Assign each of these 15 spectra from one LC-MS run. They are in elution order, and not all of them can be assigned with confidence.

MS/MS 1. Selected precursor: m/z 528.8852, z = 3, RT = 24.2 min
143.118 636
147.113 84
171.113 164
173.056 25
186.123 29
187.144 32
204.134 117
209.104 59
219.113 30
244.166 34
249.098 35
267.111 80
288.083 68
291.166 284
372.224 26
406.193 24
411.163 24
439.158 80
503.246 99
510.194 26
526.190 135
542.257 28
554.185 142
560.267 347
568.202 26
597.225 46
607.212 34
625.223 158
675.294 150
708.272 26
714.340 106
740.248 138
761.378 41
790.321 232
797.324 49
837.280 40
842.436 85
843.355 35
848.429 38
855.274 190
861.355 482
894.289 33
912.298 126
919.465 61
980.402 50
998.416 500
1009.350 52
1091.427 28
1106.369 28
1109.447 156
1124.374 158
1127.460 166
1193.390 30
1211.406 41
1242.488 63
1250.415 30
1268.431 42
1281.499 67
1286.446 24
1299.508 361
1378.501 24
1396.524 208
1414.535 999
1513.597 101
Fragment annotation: no ion series assigned
Candidates: not identified

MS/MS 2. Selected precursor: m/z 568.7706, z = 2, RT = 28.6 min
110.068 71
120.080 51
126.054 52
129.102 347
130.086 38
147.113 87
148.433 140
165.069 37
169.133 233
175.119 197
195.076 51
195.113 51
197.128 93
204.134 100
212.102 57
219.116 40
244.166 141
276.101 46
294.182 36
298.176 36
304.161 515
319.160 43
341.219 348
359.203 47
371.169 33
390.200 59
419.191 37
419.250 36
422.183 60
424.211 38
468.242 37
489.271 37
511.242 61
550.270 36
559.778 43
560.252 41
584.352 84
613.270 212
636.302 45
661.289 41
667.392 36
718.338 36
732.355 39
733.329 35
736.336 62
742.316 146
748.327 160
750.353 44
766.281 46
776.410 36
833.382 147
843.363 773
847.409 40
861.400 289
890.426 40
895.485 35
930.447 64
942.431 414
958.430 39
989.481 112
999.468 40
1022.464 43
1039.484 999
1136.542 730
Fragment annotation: y1 at 175.12; y2 at 304.16; y3 at 419.19; y5 at 613.27; y6 at 742.32; y7 at 843.36; y7 2+ at 422.18; y8 at 942.43; y9 at 1039.48; b2 at 195.11; b3 at 294.18; b8 at 833.38; y9-NH3 at 1022.46; y9-H2O 2+ at 511.24; parent-NH3 2+ at 560.25; parent at 1136.54; internal-PV-CO at 169.13; internal-PV at 197.13; internal-PVT at 298.18
Candidates: {"PPVTEGHDER": 0.99}
Modified residues: none | Chemical formula: C47H73N15O18 | Theoretical neutral mass: 1135.5258 Da | Protein match: Uncharacterized protein (g.23924, A0A1B6GHY0)

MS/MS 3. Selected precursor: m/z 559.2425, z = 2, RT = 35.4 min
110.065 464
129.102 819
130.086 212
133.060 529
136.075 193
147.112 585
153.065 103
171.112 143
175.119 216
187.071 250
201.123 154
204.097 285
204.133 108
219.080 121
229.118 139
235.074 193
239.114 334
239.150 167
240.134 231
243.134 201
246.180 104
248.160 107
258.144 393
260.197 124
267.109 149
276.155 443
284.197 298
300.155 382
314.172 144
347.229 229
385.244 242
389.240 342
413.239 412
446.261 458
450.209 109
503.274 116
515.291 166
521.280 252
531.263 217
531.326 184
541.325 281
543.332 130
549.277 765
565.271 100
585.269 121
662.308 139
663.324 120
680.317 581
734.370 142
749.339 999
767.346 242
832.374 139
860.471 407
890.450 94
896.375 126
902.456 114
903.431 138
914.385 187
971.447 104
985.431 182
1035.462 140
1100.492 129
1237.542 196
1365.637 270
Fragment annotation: y1 at 133.06; y2 at 204.10; b2 at 239.11; b5 at 450.21; b6 at 549.28; b7 at 680.32; b8 at 767.35; b9 at 914.39; b10 at 985.43; y2-NH3 at 187.07; b6-H2O at 531.26; b7-H2O at 662.31; b8-H2O at 749.34; b9-H2O at 896.38; a6 at 521.28
Candidates: {"HTGPGVMSM[Oxidation]AN": 0.99}
Modified residues: oxidation on M9 | Chemical formula: C44H72N14O16S2 | Theoretical neutral mass: 1116.4692 Da | Protein match: Peptidyl-prolyl cis-trans isomerase (g.10035, A0A1B6G2X9) | Peptide ends: one end was not made by the enzyme

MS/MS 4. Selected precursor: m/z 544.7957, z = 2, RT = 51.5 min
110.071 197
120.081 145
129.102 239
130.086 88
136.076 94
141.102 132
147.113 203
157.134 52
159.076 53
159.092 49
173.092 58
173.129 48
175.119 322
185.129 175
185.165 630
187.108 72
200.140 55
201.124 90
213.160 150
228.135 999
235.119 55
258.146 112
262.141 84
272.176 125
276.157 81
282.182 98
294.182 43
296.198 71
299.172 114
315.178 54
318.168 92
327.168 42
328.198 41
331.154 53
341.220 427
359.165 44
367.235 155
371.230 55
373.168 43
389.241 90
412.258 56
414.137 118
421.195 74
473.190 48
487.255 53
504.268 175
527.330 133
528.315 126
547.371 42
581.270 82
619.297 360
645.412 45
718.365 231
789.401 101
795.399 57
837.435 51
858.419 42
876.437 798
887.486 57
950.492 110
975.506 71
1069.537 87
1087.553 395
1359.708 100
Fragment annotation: y1 at 147.11; y2 at 276.16; y3 at 389.24; y4 at 504.27; y5 at 619.30; y6 at 718.37; y7 at 789.40; y8 at 876.44; y9 at 975.51; b2 at 213.16; b4 at 371.23; y1-H2O at 129.10; y1-NH3 at 130.09; y2-H2O at 258.15; y8-H2O at 858.42; b3-H2O at 282.18; a2 at 185.17; internal-N[Deamidated]DIE at 473.19
Candidates: {"LVSAVN[Deamidated]DIEK": 0.99}
Modified residues: deamidation on N6 | Chemical formula: C47H81N11O18 | Theoretical neutral mass: 1087.5761 Da

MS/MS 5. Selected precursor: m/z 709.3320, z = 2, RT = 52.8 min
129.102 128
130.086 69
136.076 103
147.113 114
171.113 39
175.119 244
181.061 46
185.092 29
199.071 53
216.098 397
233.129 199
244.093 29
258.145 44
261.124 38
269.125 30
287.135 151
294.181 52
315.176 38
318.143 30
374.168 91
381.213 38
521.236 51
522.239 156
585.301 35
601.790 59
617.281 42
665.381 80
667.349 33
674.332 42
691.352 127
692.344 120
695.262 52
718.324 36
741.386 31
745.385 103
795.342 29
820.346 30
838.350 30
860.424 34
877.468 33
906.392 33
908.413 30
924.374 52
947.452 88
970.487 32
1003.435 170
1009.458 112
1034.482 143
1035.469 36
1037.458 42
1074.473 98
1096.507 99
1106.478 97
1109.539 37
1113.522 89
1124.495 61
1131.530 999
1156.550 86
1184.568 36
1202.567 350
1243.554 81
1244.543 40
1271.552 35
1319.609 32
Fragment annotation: y1 at 147.11; y2 at 294.18; y3 at 381.21; y8 at 947.45; y9 at 1034.48; y10 at 1131.53; y11 at 1202.57; y11 2+ at 601.79; b2 at 216.10; b3 at 287.14; b7 at 695.26; b9 at 924.37; b10 at 1037.46; b11 at 1124.50; b12 at 1271.55; y1-H2O at 129.10; y1-NH3 at 130.09; y10-H2O at 1113.52; y11-H2O at 1184.57; b2-NH3 at 199.07; b3-H2O at 269.13; b11-H2O at 1106.48; a10 at 1009.46; a12 at 1243.55; internal-PS at 185.09
Candidates: {"SQAPSSDTQLSFK and a sodium ion in place of a proton (+21.982 Da), position not fixed by the fragments": 0.90}
Protein match: Uncharacterized protein (g.21489, A0A1B6GVQ4)

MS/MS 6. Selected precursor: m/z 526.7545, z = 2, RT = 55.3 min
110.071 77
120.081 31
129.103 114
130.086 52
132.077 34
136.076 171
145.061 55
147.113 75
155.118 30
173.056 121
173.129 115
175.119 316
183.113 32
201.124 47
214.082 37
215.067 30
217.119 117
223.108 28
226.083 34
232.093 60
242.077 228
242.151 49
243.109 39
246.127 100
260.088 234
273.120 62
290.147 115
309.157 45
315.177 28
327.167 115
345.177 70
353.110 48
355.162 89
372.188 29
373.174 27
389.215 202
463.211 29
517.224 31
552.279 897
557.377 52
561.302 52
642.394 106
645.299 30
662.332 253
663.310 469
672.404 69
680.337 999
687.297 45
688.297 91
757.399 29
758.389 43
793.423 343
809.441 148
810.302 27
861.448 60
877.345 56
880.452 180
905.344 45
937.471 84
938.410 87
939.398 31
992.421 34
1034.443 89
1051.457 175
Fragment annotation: y1 at 175.12; y2 at 290.15; y3 at 389.22; y4 at 552.28; y5 at 680.34; y6 at 793.42; y7 at 880.45; y8 at 937.47; b2 at 173.06; b3 at 260.09; b4 at 373.17; y2-NH3 at 273.12; y3-NH3 at 372.19; y5-H2O at 662.33; y5-NH3 at 663.31; b3-H2O at 242.08; b4-H2O at 355.16; a2 at 145.06; a3 at 232.09; a4 at 345.18; internal-SL-CO at 173.13; internal-SL-H2O at 183.11; internal-SL at 201.12; internal-LQ at 242.15; imm Y at 136.08
Candidates: {"N[Deamidated]GSLQYVDR": 0.99}
Modified residues: deamidation on N1 | Chemical formula: C44H69N13O17 | Theoretical neutral mass: 1051.4934 Da | Protein match: Cytochrome c oxidase subunit 4 (g.12191, A0A1B6GJI5)

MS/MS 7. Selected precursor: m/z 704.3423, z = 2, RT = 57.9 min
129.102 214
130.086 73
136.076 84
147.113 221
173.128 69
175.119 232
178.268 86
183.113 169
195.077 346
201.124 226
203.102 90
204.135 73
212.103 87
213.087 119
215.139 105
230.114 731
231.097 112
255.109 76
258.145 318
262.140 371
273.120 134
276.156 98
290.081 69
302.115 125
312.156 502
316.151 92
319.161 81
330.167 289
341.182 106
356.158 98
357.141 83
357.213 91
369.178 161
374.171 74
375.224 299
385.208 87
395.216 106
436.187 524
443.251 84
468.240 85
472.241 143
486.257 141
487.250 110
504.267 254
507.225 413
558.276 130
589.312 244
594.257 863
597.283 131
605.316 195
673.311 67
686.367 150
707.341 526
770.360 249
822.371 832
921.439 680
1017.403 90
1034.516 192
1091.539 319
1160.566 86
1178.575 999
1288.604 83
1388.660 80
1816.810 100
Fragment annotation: y1 at 147.11; y2 at 276.16; y3 at 436.19; y4 at 507.23; y5 at 594.26; y6 at 707.34; y7 at 822.37; y8 at 921.44; y9 at 1034.52; y10 at 1091.54; y11 at 1178.58; b2 at 230.11; b4 at 374.17; b5 at 487.25; y1-H2O at 129.10; y1-NH3 at 130.09; y2-H2O at 258.15; y11-H2O at 1160.57; b2-H2O at 212.10; b2-NH3 at 213.09; b4-H2O at 356.16; b4-NH3 at 357.14; internal-IS-CO at 173.13; internal-IS-H2O at 183.11; internal-IS at 201.12; internal-QSG-H2O at 255.11; internal-QSG at 273.12; internal-C[Carbamidomethyl]E at 290.08; internal-DIS at 316.15; internal-SGLV at 357.21; internal-GLVD at 385.21
Candidates: {"TQSGLVDISAC[Carbamidomethyl]EK": 0.75, "other": 0.25}

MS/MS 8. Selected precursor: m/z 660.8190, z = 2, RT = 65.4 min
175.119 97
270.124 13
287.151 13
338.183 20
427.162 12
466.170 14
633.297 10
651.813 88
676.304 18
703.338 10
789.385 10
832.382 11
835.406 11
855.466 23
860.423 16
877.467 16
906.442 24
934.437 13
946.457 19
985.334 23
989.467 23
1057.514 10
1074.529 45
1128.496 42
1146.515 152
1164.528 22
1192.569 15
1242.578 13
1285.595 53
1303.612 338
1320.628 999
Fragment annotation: y1 at 175.12; y9 at 855.47; y11 at 1192.57; b3 at 466.17; b9 at 934.44; b11 at 1146.52; y10-NH3 at 989.47; b11-H2O at 1128.50; a2 at 287.15; a9 at 906.44; parent-H2O 2+ at 651.81; parent at 1320.63
Candidates: {"QWEAIAAAAPDR with a sodium ion in place of a proton (+21.982 Da); the site is not settled": 0.40, "other": 0.60}

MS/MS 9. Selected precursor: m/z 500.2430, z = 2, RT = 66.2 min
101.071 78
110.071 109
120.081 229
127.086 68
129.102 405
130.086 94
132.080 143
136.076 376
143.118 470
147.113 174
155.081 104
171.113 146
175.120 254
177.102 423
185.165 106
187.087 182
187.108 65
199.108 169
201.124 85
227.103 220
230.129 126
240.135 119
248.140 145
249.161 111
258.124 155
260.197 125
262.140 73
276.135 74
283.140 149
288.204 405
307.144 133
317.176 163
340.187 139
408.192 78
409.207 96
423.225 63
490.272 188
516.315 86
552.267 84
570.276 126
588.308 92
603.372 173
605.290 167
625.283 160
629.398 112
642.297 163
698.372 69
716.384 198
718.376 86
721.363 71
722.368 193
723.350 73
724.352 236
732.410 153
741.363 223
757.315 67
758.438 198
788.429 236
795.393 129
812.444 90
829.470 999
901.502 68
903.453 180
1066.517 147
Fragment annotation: y1 at 147.11; y2 at 307.14; y3 at 408.19; y5 at 642.30; y6 at 741.36; b2 at 258.12; y1-H2O at 129.10; y1-NH3 at 130.09; y6-H2O at 723.35; a2 at 230.13; imm F at 120.08; y6-H2O isotope at 724.35
Candidates: {"AWVSFTC[Carbamidomethyl]K at M+1": 0.85, "other": 0.15}
Modified residues: carbamidomethylation on C7 | Chemical formula: C46H67N11O12S | Theoretical neutral mass: 997.4691 Da | Protein match: Hcy-binding domain-containing protein (g.8125, A0A1B6EYQ3)

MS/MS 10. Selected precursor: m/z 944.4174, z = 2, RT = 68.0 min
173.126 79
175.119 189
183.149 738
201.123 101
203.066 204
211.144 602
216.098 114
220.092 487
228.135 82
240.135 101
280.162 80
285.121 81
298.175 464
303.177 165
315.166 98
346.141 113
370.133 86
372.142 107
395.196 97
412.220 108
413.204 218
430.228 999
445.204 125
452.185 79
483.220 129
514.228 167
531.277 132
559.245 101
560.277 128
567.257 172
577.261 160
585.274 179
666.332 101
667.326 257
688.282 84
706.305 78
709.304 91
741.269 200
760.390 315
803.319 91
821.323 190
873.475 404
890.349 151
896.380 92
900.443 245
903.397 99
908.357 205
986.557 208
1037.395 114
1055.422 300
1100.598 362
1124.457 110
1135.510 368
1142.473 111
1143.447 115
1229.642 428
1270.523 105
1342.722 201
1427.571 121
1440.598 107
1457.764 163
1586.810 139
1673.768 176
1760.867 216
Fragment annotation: y2 at 220.09; y4 at 430.23; y5 at 531.28; b5 at 577.26; b6 at 706.31; b7 at 821.32; b8 at 908.36; b9 at 1055.42; b10 at 1142.47; b11 at 1270.52; y2-NH3 at 203.07; y3-H2O at 315.17; y4-H2O at 412.22; y4-NH3 at 413.20; b4-NH3 at 445.20; b5-H2O at 559.25; b6-H2O at 688.28; b7-H2O at 803.32; b8-H2O at 890.35; b10-H2O at 1124.46; b13-H2O at 1440.60; internal-PLS at 298.18
Candidates: {"FGEKDEN[Deamidated]SFSQSTPLSN": 0.99}
Modified residues: deamidation on N7 | Chemical formula: C80H118N20O33 | Theoretical neutral mass: 1886.8170 Da | Protein match: ATP-dependent Clp protease proteolytic subunit (g.15580, A0A1B6EX21)

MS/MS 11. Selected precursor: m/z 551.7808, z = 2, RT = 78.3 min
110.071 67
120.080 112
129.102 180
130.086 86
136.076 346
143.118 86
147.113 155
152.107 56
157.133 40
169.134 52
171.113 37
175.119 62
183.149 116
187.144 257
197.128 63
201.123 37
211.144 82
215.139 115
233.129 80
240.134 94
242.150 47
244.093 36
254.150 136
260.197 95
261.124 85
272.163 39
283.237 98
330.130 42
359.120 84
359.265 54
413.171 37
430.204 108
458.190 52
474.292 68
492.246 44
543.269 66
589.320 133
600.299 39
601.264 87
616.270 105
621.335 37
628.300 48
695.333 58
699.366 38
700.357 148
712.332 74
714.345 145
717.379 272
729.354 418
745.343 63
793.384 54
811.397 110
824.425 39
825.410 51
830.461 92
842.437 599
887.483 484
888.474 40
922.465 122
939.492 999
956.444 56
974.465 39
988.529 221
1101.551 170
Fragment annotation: y1 at 147.11; y5 at 616.27; y6 at 729.35; y7 at 842.44; y8 at 939.49; b2 at 261.12; b6 at 695.33; b8 at 956.44; y1-H2O at 129.10; y1-NH3 at 130.09; y6-NH3 at 712.33; y7-H2O at 824.43; y7-NH3 at 825.41; y8-NH3 at 922.47; a2 at 233.13; parent-NH3 2+ at 543.27; internal-PL-CO at 183.15; internal-PL at 211.14; imm F at 120.08; imm Y at 136.08
Candidates: {"YPLLADFNK with a sodium ion in place of a proton (+21.982 Da); the site is not settled": 0.90}
Protein match: thioredoxin-dependent peroxiredoxin (g.38126, A0A1B6FW33)

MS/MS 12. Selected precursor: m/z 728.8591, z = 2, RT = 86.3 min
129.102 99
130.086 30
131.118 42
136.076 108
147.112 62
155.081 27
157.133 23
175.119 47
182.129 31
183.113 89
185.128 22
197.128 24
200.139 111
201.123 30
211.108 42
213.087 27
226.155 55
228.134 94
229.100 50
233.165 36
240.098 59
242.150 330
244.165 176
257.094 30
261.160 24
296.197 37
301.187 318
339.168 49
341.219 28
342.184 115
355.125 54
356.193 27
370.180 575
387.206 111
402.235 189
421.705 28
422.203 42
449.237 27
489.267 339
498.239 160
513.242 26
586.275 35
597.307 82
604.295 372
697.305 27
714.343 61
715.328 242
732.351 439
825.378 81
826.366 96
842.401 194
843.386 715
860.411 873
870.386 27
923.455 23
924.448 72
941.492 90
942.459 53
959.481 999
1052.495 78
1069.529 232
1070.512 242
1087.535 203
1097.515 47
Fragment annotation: y1 at 147.11; y2 at 244.17; y3 at 301.19; y4 at 402.24; y5 at 489.27; y6 at 604.30; y7 at 732.35; y8 at 860.41; y9 at 959.48; y10 at 1087.54; b2 at 257.09; b3 at 370.18; b4 at 498.24; b5 at 597.31; y1-H2O at 129.10; y1-NH3 at 130.09; y2-H2O at 226.16; y7-H2O at 714.34; y7-NH3 at 715.33; y8-H2O at 842.40; y8-NH3 at 843.39; y8-H2O 2+ at 421.71; y9-NH3 at 942.46; y10-H2O at 1069.53; y10-NH3 at 1070.51; a2 at 229.10; a3 at 342.18; internal-GP at 155.08; internal-QV-CO at 200.14; internal-QV at 228.13; internal-LQ at 242.15; internal-LQV at 341.22; internal-QVQ at 356.19
Candidates: {"C[Pyro-carbamidomethyl]LLQVQQDSTGPK": 0.75, "other": 0.25}

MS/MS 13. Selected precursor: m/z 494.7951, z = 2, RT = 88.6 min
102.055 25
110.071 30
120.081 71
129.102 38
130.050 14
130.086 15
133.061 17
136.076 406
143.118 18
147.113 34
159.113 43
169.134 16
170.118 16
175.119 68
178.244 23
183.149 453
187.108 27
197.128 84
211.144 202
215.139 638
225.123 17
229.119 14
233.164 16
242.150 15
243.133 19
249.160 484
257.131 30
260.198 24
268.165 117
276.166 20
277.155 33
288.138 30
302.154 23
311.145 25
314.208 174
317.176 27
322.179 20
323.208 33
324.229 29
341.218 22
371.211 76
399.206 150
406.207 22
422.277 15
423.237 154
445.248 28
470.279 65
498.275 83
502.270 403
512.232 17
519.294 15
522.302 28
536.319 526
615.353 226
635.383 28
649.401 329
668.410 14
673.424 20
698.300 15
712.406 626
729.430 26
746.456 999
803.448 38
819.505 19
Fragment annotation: y1 at 175.12; y2 at 276.17; y3 at 423.24; y4 at 536.32; y5 at 649.40; y6 at 746.46; b2 at 243.13; y3-NH3 at 406.21; y4-NH3 at 519.29; y6-NH3 at 729.43; b2-H2O at 225.12; b3-H2O at 322.18; a1 at 102.06; a2 at 215.14; internal-IP-CO at 183.15; internal-IP at 211.14; internal-IPL at 324.23; imm F at 120.08
Candidates: {"EIPLLFTR": 0.99}
Modified residues: none | Chemical formula: C47H77N11O12 | Theoretical neutral mass: 987.5753 Da | Protein match: Acetyl-CoA hydrolase/transferase N-terminal domain-containing protein (g.36013, A0A1B6F135) | Peptide ends: one end was not made by the enzyme

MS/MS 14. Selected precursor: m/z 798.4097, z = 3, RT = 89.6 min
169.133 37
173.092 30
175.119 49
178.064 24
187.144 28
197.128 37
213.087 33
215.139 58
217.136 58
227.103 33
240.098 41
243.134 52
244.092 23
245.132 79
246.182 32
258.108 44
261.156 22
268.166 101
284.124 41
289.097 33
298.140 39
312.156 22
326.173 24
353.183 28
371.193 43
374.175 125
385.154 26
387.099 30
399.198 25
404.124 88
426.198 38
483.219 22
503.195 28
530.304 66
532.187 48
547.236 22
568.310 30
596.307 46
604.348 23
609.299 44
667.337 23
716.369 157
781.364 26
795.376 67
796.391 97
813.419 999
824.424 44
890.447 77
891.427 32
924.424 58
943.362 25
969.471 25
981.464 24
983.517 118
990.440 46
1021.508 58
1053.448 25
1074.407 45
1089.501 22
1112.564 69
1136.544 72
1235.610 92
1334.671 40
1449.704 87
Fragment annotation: y1 at 175.12; y4 at 530.30; y6 at 716.37; y7 at 813.42; y9 at 983.52; y10 at 1112.56; b2 at 245.13; b3 at 374.18; b9 at 969.47; y7-NH3 at 796.39; b14-H2O at 1449.70; a2 at 217.14; internal-EI-CO at 215.14; internal-PE at 227.10; internal-QE-H2O at 240.10; internal-EI at 243.13; internal-QE at 258.11; internal-GIP at 268.17; internal-PGE at 284.12; internal-PEA at 298.14; internal-PEAQ at 426.20; internal-PEAQG at 483.22; internal-PEAQGL at 596.31
Candidates: {"LMEIPEAQGLAQEGIPGEVQQR": 0.90}
Modified residues: none | Chemical formula: C102H169N29O35S | Theoretical neutral mass: 2392.2057 Da | Peptide ends: one end was not made by the enzyme

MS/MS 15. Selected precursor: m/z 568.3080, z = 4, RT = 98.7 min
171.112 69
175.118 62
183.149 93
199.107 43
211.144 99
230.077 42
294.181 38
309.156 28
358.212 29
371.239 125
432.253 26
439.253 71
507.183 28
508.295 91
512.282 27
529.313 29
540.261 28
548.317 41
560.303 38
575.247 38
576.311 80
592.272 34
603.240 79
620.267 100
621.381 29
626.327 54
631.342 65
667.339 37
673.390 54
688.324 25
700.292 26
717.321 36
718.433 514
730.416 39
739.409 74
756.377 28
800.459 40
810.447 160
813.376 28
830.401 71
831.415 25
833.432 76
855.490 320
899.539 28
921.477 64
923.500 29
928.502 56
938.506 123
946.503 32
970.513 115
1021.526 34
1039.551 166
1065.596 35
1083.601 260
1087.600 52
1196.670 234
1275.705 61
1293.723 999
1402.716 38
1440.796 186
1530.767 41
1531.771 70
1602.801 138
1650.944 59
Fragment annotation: y1 at 175.12; y3 at 371.24; y4 at 508.30; y5 at 621.38; y6 at 718.43; y7 at 855.49; y8 at 970.51; y9 at 1083.60; y10 at 1196.67; y11 at 1293.72; y12 at 1440.80; y14 at 1650.94; b4 at 507.18; b5 at 620.27; b6 at 717.32; b7 at 830.40; y9-H2O at 1065.60; b5-NH3 at 603.24; b6-NH3 at 700.29; b7-NH3 at 813.38; b18-H2O 2+ at 1039.55; a5 at 592.27; internal-IP-CO at 183.15; internal-IP at 211.14; internal-N[Deamidated]N at 230.08; internal-PLF at 358.21; internal-PLLD at 439.25; internal-PLLDH at 576.31
Candidates: {"YN[Deamidated]NNIPLFPLLDHPIHPVR": 0.45, "YNN[Deamidated]NIPLFPLLDHPIHPVR": 0.35, "YNNN[Deamidated]IPLFPLLDHPIHPVR": 0.15}
The fragments leave the site open.
Protein match: Glutathione S-transferase unclassified 1 (g.19215, A0A1B6GPJ0)

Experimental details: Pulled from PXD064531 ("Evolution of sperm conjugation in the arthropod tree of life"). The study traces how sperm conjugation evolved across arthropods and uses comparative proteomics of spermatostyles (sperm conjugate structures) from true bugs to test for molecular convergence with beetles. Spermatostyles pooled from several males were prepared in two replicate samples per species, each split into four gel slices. Conditions of this sample: organism: Cuerna striata; material: spermatostyles (pooled from several males); extract: SDS-PAGE gel slice, in-gel tryptic digest; fraction: gel slice 4. Proteins were digested with trypsin. The measurements were made on Orbitrap Fusion Lumos.